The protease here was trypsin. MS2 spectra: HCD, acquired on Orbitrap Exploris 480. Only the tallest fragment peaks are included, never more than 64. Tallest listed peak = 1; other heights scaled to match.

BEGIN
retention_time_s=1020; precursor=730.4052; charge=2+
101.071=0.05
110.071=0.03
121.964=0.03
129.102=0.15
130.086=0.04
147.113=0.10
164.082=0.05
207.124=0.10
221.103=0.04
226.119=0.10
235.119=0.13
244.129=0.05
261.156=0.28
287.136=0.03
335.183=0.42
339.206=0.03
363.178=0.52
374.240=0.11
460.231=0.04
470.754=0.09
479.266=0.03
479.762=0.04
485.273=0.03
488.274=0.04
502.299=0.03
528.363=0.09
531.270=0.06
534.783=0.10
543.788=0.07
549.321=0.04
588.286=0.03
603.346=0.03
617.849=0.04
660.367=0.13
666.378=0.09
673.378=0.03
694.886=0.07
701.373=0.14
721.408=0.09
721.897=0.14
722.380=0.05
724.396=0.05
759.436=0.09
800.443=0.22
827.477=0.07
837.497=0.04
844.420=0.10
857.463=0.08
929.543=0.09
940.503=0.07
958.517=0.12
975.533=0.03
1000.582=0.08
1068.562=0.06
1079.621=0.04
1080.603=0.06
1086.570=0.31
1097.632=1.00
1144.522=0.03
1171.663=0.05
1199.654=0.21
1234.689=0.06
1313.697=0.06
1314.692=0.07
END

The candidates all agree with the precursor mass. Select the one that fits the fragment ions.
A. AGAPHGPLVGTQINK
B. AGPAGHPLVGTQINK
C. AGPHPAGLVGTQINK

Answer: C (AGPHPAGLVGTQINK).

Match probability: 0.99
Interpreted peaks: y1 147.113, y2 261.156, y3 374.240, y4 502.299, y5 603.346, y6 660.367, y7 759.436, y9 929.543, y10 1000.582, y11 1097.632, y11++ 549.321, y12 1234.689, y12++ 617.849, y13++ 666.378, y14++ 694.886, b3 226.119, b4 363.178, b5 460.231, b6 531.270, b7 588.286, b8 701.373, b9 800.443, b10 857.463, b11 958.517, b11++ 479.762, b12 1086.570, b12++ 543.788, b13 1199.654, b14 1313.697, y1-H2O 129.102, y1-NH3 130.086, y2-NH3 244.129, y4-NH3 485.273, y11-H2O 1079.621, y11-NH3 1080.603, b11-H2O 940.503, b11-H2O++ 470.754, b12-H2O 1068.562, b12-H2O++ 534.783, a2 101.071, a4 335.183, a8 673.378, a13 1171.663, parent-NH3++ 721.897, int PH-CO 207.124, int PH 235.119, int GTQ 287.136, int PAGL 339.206, H immonium 110.071, b14 iso1 1314.692